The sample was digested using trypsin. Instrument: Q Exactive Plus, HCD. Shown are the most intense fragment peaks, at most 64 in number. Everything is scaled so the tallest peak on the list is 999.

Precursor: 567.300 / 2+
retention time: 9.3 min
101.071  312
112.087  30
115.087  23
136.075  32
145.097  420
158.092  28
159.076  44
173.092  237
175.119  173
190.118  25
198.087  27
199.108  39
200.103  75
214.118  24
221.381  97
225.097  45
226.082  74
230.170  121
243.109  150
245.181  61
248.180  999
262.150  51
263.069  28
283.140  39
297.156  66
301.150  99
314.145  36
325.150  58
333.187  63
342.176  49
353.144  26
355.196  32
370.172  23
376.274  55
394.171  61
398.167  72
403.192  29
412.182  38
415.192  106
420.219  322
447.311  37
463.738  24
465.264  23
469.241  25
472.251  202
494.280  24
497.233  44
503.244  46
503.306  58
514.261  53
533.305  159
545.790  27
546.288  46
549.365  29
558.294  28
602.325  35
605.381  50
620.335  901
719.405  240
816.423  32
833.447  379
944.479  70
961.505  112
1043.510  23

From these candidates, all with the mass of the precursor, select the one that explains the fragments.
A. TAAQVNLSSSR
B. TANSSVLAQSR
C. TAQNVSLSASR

Pick C, TAQNVSLSASR. Number of matched b and y ions: 4 for A, 4 for B and 13 for C.

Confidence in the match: almost certain
Fragment assignments:
mz,ion
175.119,y1 +R
262.150,y2 +S
333.187,y3 +A
420.219,y4 +S
533.305,y5 +L
620.335,y6 +S
719.405,y7 +V
833.447,y8 +N
961.505,y9 +Q
173.092,b2 +TA
301.150,b3 +Q
415.192,b4 +N
514.261,b5 +V
158.092,y1-NH3
403.192,y4-NH3
602.325,y6-H2O
816.423,y8-NH3
944.479,y9-NH3
472.251,y9-H2O^2+
283.140,b3-H2O
398.167,b4-NH3
497.233,b5-NH3
145.097,a2
558.294,p-H2O^2+
159.076,int SA
200.103,int AQ
214.118,int NV
243.109,int QN
314.145,int AQN
342.176,int QNV
101.071,Q immonium
112.087,R-NH3 immonium